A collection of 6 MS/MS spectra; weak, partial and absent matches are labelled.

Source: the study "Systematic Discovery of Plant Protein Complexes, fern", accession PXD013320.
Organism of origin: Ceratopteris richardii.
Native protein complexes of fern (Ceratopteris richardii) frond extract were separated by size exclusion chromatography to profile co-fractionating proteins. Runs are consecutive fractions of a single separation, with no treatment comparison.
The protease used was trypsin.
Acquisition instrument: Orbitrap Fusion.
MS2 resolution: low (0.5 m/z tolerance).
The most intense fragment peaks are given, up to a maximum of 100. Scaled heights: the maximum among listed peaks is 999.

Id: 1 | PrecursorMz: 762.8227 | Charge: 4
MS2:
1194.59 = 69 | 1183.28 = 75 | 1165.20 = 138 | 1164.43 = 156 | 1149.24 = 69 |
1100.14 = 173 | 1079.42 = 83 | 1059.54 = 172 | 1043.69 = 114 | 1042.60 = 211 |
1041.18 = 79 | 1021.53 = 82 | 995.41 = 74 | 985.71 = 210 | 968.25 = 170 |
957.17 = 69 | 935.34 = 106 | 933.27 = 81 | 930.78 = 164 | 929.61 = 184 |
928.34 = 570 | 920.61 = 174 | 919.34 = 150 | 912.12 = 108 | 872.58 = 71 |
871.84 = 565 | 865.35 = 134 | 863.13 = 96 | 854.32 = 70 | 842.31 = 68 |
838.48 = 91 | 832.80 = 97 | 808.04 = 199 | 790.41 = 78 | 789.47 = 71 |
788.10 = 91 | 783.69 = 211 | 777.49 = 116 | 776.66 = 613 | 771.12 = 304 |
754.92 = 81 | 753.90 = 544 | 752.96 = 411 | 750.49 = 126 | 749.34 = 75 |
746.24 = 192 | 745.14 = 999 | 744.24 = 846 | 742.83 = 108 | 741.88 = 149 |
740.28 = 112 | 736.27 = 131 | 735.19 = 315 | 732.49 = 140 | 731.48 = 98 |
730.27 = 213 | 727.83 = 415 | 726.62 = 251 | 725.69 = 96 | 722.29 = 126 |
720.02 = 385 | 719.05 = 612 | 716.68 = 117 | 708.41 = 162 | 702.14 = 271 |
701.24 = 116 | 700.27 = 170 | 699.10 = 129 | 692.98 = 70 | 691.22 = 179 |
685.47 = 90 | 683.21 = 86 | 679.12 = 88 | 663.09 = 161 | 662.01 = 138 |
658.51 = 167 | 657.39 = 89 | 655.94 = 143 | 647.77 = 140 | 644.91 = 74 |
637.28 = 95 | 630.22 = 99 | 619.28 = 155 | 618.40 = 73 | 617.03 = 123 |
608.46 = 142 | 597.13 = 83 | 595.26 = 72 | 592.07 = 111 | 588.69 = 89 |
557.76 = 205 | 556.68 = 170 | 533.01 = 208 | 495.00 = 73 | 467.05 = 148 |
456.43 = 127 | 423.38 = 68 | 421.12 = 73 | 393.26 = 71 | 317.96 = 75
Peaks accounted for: 719.05 [y6] | 700.27 [b6] | 871.84 [b15++] | 928.34 [b16++] | 985.71 [b17++] | 1100.14 [b19++] | 1164.43 [b20++] | 776.66 [b20+++]
Best match: RIADEDPDEADEKEEINDNEGEDENR isolated at M+2 (confident, 99%)

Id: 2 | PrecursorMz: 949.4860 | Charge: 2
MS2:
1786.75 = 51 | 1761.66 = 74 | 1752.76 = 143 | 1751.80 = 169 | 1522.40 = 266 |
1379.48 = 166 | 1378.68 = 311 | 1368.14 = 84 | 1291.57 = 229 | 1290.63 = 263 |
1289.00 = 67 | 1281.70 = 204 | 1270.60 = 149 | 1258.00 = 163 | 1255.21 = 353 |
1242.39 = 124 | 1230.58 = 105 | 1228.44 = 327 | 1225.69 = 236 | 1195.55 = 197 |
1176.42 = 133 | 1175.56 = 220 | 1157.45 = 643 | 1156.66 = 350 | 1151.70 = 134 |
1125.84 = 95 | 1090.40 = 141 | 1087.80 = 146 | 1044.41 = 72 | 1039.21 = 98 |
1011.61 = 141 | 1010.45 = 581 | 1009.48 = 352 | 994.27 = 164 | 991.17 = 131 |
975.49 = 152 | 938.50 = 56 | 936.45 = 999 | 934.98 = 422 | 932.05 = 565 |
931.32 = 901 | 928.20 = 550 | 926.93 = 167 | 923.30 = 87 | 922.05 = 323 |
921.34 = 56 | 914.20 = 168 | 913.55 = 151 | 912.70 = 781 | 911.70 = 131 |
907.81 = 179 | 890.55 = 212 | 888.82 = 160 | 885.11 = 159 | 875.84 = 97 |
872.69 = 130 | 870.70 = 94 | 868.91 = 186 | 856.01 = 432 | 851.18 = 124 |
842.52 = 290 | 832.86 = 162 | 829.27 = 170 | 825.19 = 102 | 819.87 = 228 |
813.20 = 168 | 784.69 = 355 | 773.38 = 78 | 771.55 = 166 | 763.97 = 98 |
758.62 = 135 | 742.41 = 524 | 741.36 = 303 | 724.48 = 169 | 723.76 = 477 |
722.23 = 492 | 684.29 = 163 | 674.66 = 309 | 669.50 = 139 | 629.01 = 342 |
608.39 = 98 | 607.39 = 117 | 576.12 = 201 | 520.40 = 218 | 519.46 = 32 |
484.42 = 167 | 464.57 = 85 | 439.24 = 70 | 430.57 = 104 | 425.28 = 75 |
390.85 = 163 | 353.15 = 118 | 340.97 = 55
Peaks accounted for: 520.40 [y4] | 607.39 [y5] | 722.23 [y6] | 1009.48 [y9] | 1156.66 [y10] | 741.36 [b7] | 975.49 [b9] | 1175.56 [b11] | 1290.63 [b12] | 724.48 [b7-NH3] | 1044.41 [b10-H2O] | 1176.42 [b11 isotope] | 1291.57 [b12 isotope]
Best match: DVGDQLLFSSLDSPYLK isolated at M+1 (probable, 85%)

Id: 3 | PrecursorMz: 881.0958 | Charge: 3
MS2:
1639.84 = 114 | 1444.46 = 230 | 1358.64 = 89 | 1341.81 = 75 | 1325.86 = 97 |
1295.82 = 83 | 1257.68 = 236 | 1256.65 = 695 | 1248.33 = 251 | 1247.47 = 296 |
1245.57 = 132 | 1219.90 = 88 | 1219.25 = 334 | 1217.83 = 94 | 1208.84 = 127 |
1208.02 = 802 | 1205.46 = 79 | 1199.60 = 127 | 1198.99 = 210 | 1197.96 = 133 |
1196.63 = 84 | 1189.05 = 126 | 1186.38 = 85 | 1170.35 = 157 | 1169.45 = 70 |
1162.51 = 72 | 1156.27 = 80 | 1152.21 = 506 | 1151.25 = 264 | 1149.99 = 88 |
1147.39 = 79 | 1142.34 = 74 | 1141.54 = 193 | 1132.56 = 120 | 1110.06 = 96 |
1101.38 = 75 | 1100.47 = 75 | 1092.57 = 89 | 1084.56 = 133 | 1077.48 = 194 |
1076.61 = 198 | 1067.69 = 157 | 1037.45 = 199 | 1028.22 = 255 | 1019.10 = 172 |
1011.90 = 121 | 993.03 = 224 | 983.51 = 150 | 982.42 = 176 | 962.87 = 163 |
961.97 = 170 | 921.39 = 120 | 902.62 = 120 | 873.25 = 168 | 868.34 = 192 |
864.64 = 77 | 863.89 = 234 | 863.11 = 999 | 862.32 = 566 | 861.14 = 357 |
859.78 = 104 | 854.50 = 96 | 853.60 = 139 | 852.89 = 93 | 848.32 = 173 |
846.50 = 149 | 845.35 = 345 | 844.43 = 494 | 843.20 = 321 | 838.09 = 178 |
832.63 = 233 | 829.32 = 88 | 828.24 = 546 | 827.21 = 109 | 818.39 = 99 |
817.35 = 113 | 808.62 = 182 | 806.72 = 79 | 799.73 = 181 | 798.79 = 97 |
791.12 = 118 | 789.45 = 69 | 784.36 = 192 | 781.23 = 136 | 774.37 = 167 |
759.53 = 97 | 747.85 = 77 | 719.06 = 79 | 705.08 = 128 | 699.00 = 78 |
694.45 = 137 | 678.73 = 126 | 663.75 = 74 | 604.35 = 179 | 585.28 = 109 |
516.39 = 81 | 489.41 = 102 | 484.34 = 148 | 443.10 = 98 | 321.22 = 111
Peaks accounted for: 489.41 [y5] | 604.35 [y6] | 982.42 [y9] | 1196.63 [y11] | 1325.86 [y12] | 663.75 [y12++] | 921.39 [y16++] | 1208.02 [y21++] | 1256.65 [y22++] | 1186.38 [b10] | 1444.46 [b12] | 1019.10 [b17++] | 1076.61 [b18++] | 1197.96 [b21++] | 719.06 [y13-H2O++] | 321.22 [b3-H2O] | 1067.69 [b18-H2O++]
Best match: KPLTETEEEQ[+0.9840]EEITHQIDEGGVK isolated at M+1 (possible, 45%) or KPLTETEEEQEEITHQ[+0.9840]IDEGGVK isolated at M+1 (unlikely, 35%) or KPLTETEEEQEEITHQIDEGGVK isolated at M+2 (unlikely, 10%)

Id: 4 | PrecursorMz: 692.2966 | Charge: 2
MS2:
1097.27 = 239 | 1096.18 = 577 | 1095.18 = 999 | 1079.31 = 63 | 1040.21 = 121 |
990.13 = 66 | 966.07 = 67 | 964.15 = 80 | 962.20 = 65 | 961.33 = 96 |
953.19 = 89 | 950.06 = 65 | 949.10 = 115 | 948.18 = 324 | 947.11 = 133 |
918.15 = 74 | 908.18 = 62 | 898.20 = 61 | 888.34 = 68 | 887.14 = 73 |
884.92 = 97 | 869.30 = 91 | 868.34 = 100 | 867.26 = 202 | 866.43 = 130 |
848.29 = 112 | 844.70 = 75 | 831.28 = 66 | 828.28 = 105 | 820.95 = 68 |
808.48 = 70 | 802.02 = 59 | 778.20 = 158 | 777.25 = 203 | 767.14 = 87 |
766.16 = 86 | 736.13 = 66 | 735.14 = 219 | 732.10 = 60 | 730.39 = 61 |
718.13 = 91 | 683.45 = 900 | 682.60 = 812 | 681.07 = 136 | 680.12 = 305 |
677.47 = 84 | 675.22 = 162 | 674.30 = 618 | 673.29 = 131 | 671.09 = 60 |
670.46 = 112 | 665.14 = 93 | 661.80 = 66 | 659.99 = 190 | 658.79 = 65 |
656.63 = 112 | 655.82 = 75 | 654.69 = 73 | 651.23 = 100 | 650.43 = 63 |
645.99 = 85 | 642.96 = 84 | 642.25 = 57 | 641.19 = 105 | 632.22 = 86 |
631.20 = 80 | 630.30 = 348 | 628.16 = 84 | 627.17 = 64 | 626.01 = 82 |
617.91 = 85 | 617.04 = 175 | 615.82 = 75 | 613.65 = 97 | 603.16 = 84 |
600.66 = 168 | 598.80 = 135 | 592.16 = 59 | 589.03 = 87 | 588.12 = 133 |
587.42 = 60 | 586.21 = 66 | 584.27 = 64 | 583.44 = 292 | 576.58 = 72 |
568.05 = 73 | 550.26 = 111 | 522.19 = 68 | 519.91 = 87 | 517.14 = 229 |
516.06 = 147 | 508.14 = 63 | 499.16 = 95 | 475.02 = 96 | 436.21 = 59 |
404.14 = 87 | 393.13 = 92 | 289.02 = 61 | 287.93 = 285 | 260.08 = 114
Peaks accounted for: 603.16 [y5] | 718.13 [y6] | 948.18 [y8] | 1095.18 [y9] | 641.19 [y10++] | 287.93 [b2] | 550.26 [b4] | 665.14 [b5] | 966.07 [b8] | 1079.31 [b9] | 586.21 [y5-NH3] | 260.08 [a2] | 522.19 [a4] | 682.60 [parent-H2O++] | 683.45 [parent-NH3++] | 949.10 [y8 isotope] | 1096.18 [y9 isotope]
Best match: TWFDDDDALER isolated at M+1 (confident, 98%)

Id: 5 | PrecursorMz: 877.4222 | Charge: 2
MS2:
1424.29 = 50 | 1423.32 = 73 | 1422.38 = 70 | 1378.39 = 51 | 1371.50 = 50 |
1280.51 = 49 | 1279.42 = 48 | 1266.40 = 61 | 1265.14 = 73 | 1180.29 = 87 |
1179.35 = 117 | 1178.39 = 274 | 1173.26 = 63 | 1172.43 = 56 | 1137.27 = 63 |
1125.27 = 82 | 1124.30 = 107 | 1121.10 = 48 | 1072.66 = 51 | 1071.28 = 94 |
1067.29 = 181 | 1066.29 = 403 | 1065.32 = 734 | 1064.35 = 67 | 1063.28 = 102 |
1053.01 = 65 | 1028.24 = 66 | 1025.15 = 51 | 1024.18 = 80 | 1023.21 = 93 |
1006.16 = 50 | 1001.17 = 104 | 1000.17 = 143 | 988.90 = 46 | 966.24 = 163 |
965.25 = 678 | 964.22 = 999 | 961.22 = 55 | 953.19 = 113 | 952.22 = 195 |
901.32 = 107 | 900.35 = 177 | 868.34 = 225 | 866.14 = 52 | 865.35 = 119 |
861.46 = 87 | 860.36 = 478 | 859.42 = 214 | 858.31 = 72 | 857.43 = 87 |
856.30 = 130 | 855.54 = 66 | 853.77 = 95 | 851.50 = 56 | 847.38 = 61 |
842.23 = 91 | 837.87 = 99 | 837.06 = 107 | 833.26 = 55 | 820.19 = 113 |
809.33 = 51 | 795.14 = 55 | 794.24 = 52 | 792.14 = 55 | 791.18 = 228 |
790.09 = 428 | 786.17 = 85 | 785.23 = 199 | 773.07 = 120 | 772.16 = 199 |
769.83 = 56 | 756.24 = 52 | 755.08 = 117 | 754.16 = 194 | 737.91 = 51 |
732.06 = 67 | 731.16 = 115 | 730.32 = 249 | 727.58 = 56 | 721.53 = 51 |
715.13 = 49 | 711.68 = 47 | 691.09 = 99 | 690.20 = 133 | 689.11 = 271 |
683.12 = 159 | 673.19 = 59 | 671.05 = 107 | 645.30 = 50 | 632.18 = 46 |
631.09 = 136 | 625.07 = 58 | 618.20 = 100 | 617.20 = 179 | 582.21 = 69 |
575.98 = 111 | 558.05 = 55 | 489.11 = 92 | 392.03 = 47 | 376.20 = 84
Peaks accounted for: 860.36 [y8] | 1023.21 [y9] | 730.32 [b6] | 1266.40 [b12] | 1422.38 [b13] | 790.09 [b14++] | 1178.39 [b11-NH3] | 731.16 [b6 isotope] | 861.46 [y8 isotope] | 1179.35 [b11-NH3 isotope] | 1423.32 [b13 isotope]
Best match: QHMADFYSSAGARRR isolated at M+1 (possible, 60%) or ALM[+15.9949]DEITPIATDEYR (unlikely, 20%)

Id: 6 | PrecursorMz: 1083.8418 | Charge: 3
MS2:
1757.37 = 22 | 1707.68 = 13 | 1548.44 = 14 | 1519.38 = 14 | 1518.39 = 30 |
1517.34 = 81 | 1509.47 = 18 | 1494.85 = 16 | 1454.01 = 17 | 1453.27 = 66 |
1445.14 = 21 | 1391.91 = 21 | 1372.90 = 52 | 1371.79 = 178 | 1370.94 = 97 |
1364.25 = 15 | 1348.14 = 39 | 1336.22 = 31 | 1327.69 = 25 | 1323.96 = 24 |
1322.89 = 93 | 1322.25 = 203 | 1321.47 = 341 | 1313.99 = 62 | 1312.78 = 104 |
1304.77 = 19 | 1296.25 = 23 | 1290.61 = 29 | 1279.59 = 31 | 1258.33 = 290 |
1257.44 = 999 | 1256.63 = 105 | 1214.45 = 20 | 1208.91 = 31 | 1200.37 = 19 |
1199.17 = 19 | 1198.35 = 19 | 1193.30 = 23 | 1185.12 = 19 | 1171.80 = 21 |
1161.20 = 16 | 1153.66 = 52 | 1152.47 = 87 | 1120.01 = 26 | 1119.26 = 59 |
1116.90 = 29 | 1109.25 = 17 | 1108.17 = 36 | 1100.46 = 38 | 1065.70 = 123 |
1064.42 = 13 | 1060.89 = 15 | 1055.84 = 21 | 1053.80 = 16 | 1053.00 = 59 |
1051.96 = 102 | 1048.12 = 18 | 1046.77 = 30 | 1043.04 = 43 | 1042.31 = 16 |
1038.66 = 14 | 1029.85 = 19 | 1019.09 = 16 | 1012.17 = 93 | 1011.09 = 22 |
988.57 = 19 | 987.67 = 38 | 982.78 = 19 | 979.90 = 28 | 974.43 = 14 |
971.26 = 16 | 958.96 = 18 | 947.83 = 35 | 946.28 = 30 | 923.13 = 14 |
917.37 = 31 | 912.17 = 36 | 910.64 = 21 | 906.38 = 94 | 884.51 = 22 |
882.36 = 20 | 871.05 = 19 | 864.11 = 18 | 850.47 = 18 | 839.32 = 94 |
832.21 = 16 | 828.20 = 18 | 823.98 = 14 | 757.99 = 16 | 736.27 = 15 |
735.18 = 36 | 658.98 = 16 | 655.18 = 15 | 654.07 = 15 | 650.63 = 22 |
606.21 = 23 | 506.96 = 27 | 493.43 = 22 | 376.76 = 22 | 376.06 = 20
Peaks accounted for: 884.51 [y7] | 1152.47 [y20++] | 1257.44 [y22++] | 1371.79 [y24++] | 1453.27 [y25++] | 1517.34 [y26++] | 1012.17 [y26+++] | 606.21 [b5] | 735.18 [b6] | 910.64 [b16++] | 1256.63 [b11-NH3] | 736.27 [b6 isotope]
Best match: ITEYVEPLAQEQETTSLDN[+0.9840]SDHTEEQLK isolated at M+1 (possible, 50%) or ITEYVEPLAQEQ[+0.9840]ETTSLDNSDHTEEQLK isolated at M+1 (unlikely, 30%)